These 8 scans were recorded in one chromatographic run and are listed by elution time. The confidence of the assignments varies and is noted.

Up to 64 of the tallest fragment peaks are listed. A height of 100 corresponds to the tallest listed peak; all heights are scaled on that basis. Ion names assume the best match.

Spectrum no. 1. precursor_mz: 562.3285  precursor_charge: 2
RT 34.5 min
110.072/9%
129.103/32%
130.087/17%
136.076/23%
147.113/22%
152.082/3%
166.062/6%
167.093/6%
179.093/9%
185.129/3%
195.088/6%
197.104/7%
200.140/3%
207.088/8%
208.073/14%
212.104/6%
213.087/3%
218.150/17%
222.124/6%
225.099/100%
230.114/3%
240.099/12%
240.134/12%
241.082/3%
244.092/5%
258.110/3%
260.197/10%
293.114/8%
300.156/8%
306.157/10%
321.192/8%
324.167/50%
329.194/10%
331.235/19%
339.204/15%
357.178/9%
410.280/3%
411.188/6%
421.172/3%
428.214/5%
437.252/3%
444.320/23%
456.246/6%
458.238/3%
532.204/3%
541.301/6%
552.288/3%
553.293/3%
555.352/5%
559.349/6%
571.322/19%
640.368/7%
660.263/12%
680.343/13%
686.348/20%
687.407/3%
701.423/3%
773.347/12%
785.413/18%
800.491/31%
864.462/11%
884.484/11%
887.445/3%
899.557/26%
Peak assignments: {"147.113": "y1", "260.197": "y2", "331.235": "y3", "444.320": "y4", "559.349": "y5", "687.407": "y6", "800.491": "y7", "899.557": "y8", "225.099": "b2", "324.167": "b3", "437.252": "b4", "680.343": "b6", "864.462": "b8", "129.103": "y1-H2O", "130.087": "y1-NH3", "207.088": "b2-H2O", "306.157": "b3-H2O", "197.104": "a2", "185.129": "int. IA", "244.092": "int. QD", "300.156": "int. DIA", "357.178": "int. IQD", "428.214": "int. QDIA", "456.246": "int. VIQD", "110.072": "immonium H"}
Putative IDs:
1. SHVIQDIALK (prob. 99%)
Elemental formula: C50H86N14O15
Calculated mass: 1122.6397 Da
Precursor error: +2.4 ppm
Backbone bonds with an ion: 8 of 9

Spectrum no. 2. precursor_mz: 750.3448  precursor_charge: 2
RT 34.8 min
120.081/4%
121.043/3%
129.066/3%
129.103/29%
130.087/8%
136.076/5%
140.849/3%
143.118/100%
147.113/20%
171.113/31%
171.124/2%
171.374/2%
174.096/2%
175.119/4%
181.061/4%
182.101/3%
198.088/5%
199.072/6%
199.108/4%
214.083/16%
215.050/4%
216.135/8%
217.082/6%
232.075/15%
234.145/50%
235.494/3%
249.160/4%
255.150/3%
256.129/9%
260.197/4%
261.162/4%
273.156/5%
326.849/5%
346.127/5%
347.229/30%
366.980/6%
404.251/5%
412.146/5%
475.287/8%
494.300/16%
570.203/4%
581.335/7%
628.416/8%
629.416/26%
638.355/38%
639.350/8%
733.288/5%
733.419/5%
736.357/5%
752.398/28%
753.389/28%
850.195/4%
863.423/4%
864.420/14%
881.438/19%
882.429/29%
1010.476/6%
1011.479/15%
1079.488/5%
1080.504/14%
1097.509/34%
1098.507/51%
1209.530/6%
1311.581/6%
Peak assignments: {"147.113": "y1", "234.145": "y2", "347.229": "y3", "494.300": "y4", "581.335": "y5", "638.355": "y6", "752.398": "y7", "881.438": "y8", "1010.476": "y9", "1097.509": "y10", "129.103": "y1-H2O", "130.087": "y1-NH3", "216.135": "y2-H2O", "863.423": "y8-H2O", "864.420": "y8-NH3", "1079.488": "y10-H2O", "1080.504": "y10-NH3", "346.127": "int. SEE", "120.081": "immonium F", "1011.479": "y9 13C", "1098.507": "y10 13C"}
Putative IDs:
1. IC(cam)QSEENGSFLSK via the M+1 peak (prob. 70%)
2. IC(cam)QSEEN(deam)GSFLSK (prob. 15%)
3. IC(cam)Q(deam)SEENGSFLSK (prob. 5%)

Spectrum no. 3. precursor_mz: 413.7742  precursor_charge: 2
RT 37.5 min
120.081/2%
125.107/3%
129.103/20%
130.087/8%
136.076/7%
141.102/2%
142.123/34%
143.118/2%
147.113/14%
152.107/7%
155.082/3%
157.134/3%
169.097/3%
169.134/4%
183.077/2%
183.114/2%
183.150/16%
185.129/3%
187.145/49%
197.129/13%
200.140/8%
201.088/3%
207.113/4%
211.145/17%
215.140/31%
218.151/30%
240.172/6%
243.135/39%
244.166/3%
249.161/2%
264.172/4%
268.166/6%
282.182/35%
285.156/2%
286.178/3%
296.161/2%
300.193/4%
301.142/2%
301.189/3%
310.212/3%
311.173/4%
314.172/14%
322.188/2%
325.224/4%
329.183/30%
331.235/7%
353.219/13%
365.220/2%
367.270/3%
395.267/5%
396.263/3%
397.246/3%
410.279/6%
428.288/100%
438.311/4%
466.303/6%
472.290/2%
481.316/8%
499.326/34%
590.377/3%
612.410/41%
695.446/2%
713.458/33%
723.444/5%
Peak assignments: {"147.113": "y1", "218.151": "y2", "331.235": "y3", "428.288": "y4", "499.326": "y5", "612.410": "y6", "713.458": "y7", "215.140": "b2", "129.103": "y1-H2O", "130.087": "y1-NH3", "200.140": "y2-H2O", "410.279": "y4-H2O", "695.446": "y7-H2O", "197.129": "b2-H2O", "310.212": "b3-H2O", "187.145": "a2", "141.102": "int. AP-CO", "157.134": "int. IA-CO", "169.097": "int. AP", "183.150": "int. PL-CO", "185.129": "int. IA", "211.145": "int. PL", "268.166": "int. TIA-H2O", "282.182": "int. IAP", "286.178": "int. TIA", "353.219": "int. APLA", "395.267": "int. IAPL"}
Putative IDs:
1. ITIAPLAK (prob. 99%)
Elemental formula: C39H71N9O10
Calculated mass: 825.5324 Da
Precursor error: +1.8 ppm
Backbone bonds with an ion: 7 of 7

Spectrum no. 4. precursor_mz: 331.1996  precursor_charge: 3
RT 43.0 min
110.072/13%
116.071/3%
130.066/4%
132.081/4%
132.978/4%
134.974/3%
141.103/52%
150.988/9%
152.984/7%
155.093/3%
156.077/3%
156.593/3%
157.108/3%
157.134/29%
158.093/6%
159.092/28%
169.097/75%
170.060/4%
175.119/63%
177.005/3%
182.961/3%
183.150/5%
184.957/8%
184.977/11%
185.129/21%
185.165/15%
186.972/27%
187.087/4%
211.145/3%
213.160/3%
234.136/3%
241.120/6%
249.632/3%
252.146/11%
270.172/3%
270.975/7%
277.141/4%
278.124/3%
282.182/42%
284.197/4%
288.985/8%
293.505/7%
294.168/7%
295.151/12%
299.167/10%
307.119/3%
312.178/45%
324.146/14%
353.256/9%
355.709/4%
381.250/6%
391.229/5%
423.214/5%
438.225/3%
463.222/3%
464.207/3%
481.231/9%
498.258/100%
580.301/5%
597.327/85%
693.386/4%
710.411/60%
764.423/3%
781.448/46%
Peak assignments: {"175.119": "y1", "312.178": "y2", "156.593": "y2²⁺", "498.258": "y3", "249.632": "y3²⁺", "597.327": "y4", "299.167": "y4²⁺", "710.411": "y5", "355.709": "y5²⁺", "781.448": "y6", "391.229": "y6²⁺", "293.505": "y7³⁺", "211.145": "b2", "282.182": "b3", "157.108": "y1-H2O", "158.093": "y1-NH3", "294.168": "y2-H2O", "295.151": "y2-NH3", "481.231": "y3-NH3", "241.120": "y3-NH3²⁺", "580.301": "y4-NH3", "693.386": "y5-NH3", "764.423": "y6-NH3", "183.150": "a2", "141.103": "int. PA-CO", "157.134": "int. AL-CO", "169.097": "int. PA", "185.129": "int. AL", "185.165": "int. LV-CO", "213.160": "int. LV", "284.197": "int. ALV", "324.146": "int. WH", "381.250": "int. PALV", "423.214": "int. VWH", "110.072": "immonium H", "159.092": "immonium W"}
Putative IDs:
1. LPALVWHR (prob. 99%)
Elemental formula: C48H74N14O9
Calculated mass: 990.5763 Da
Precursor error: +0.7 ppm
Backbone bonds with an ion: 7 of 7

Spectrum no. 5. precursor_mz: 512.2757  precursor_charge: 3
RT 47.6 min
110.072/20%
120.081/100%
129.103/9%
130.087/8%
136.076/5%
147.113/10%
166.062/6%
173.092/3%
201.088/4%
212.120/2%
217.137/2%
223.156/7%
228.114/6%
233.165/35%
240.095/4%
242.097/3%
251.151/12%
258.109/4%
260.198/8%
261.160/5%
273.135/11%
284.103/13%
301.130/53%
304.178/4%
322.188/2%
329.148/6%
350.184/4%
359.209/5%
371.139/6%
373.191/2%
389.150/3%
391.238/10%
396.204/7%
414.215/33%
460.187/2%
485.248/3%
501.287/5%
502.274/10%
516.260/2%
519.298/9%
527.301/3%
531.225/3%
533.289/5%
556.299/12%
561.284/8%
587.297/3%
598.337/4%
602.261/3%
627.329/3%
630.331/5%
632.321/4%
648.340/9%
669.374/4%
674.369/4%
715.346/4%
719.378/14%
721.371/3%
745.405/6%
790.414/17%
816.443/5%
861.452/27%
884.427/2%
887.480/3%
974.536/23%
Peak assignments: {"147.113": "y1", "260.198": "y2", "391.238": "y3", "519.298": "y4", "648.340": "y5", "719.378": "y6", "790.414": "y7", "861.452": "y8", "974.536": "y9", "556.299": "y10²⁺", "261.160": "b2", "561.284": "b4", "674.369": "b5", "745.405": "b6", "816.443": "b7", "887.480": "b8", "129.103": "y1-H2O", "130.087": "y1-NH3", "501.287": "y4-H2O", "502.274": "y4-NH3", "630.331": "y5-H2O", "233.165": "a2", "533.289": "a4", "173.092": "int. AE-CO", "201.088": "int. AE", "223.156": "int. HL-CO", "251.151": "int. HL", "258.109": "int. EQ", "273.135": "int. YH-CO", "301.130": "int. YH", "322.188": "int. HLA", "329.148": "int. AEQ", "371.139": "int. EQM-H2O", "373.191": "int. QML", "389.150": "int. EQM", "414.215": "int. LYH", "460.187": "int. AEQM", "527.301": "int. LYHL", "110.072": "immonium H", "120.081": "immonium F", "136.076": "immonium Y"}
Putative IDs:
1. FLYHLAAAEQMLK (prob. 99%)
Elemental formula: C72H111N17O18S
Calculated mass: 1533.8014 Da
Precursor error: +2.5 ppm
Backbone bonds with an ion: 11 of 12

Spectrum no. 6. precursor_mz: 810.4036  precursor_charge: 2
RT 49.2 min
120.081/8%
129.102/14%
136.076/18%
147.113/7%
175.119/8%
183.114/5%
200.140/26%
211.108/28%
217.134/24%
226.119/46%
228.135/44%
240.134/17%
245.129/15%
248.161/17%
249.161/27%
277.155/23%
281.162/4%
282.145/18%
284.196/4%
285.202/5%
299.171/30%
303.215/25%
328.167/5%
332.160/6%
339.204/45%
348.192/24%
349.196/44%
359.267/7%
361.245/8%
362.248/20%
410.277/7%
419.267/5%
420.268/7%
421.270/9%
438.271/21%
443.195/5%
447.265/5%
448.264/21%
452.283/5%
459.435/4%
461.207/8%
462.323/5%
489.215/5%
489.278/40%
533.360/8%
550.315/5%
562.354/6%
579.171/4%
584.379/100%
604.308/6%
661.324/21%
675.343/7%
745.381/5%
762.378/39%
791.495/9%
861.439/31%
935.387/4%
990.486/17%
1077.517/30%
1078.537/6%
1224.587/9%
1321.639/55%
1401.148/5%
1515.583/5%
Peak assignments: {"175.119": "y1", "303.215": "y2", "489.278": "y4", "604.308": "y5", "675.343": "y6", "762.378": "y7", "861.439": "y8", "990.486": "y9", "1077.517": "y10", "1224.587": "y11", "1321.639": "y12", "661.324": "y12²⁺", "228.135": "b2", "299.171": "b3", "285.202": "y2-H2O", "211.108": "b2-NH3", "281.162": "b3-H2O", "282.145": "b3-NH3", "200.140": "a2", "217.134": "int. PF-CO", "245.129": "int. PF", "332.160": "int. PFS", "461.207": "int. PFSE", "120.081": "immonium F"}
Putative IDs:
1. NLAPFSEVSADGEKR (prob. 99%)
Elemental formula: C69H110N20O25
Calculated mass: 1618.7951 Da
Precursor error: -1.5 ppm
Backbone bonds with an ion: 12 of 14

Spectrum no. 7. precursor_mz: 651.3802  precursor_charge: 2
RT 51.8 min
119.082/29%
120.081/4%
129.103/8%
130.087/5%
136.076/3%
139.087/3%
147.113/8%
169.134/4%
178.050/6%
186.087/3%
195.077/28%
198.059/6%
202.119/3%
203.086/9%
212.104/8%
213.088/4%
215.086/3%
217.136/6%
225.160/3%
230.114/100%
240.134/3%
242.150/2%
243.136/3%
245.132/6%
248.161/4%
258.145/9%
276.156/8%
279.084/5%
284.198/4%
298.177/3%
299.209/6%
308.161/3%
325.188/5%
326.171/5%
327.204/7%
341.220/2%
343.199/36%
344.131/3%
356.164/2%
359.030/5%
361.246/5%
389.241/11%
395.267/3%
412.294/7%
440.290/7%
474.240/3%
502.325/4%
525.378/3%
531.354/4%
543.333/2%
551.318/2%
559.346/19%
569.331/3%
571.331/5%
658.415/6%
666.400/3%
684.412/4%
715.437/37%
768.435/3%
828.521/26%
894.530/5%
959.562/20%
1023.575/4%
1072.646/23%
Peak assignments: {"147.113": "y1", "276.156": "y2", "389.241": "y3", "502.325": "y4", "559.346": "y5", "658.415": "y6", "715.437": "y7", "828.521": "y8", "959.562": "y9", "1072.646": "y10", "230.114": "b2", "343.199": "b3", "474.240": "b4", "129.103": "y1-H2O", "130.087": "y1-NH3", "258.145": "y2-H2O", "212.104": "b2-H2O", "213.088": "b2-NH3", "325.188": "b3-H2O", "326.171": "b3-NH3", "202.119": "a2", "217.136": "int. LM-CO", "242.150": "int. QL", "243.136": "int. IE", "245.132": "int. LM", "284.198": "int. GLI", "327.204": "int. LGVG"}
Putative IDs:
1. TQLMLGVGLIEK (prob. 99%)
Elemental formula: C58H104N14O17S
Calculated mass: 1300.7425 Da
Precursor error: +2.6 ppm
Backbone bonds with an ion: 10 of 11

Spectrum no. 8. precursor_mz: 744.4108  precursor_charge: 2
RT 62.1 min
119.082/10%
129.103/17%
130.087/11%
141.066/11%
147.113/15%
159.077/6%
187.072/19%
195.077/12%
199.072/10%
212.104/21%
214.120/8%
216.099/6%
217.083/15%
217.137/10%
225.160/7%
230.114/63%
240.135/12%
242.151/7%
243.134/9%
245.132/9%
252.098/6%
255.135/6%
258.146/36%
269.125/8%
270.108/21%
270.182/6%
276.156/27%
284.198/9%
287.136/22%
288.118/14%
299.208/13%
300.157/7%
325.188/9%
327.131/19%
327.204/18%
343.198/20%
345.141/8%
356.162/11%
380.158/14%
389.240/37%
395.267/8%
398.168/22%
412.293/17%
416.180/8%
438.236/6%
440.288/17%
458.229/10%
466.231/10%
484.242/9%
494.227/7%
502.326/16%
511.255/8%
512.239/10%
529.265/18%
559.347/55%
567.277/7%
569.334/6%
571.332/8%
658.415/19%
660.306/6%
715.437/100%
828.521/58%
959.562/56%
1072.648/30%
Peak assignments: {"147.113": "y1", "276.156": "y2", "389.240": "y3", "502.326": "y4", "559.347": "y5", "658.415": "y6", "715.437": "y7", "828.521": "y8", "959.562": "y9", "1072.648": "y10", "187.072": "b2", "288.118": "b3", "416.180": "b4", "529.265": "b5", "660.306": "b6", "129.103": "y1-H2O", "130.087": "y1-NH3", "258.146": "y2-H2O", "270.108": "b3-H2O", "398.168": "b4-H2O", "511.255": "b5-H2O", "512.239": "b5-NH3", "159.077": "a2", "199.072": "int. DT-H2O", "212.104": "int. TQ-H2O", "214.120": "int. GVG", "217.083": "int. DT", "217.137": "int. LM-CO", "230.114": "int. TQ", "242.151": "int. QL", "243.134": "int. IE", "245.132": "int. LM", "270.182": "int. LGV", "284.198": "int. GLI", "325.188": "int. TQL-H2O", "327.131": "int. DTQ-H2O", "327.204": "int. LGVG", "343.198": "int. TQL", "345.141": "int. DTQ", "458.229": "int. DTQL"}
Putative IDs:
1. ADTQLMLGVGLIEK (prob. 99%)
Elemental formula: C65H114N16O21S
Calculated mass: 1486.8065 Da
Precursor error: +0.4 ppm
Backbone bonds with an ion: 12 of 13

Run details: This sample is of Homo sapiens origin. Ions fragmented via HCD.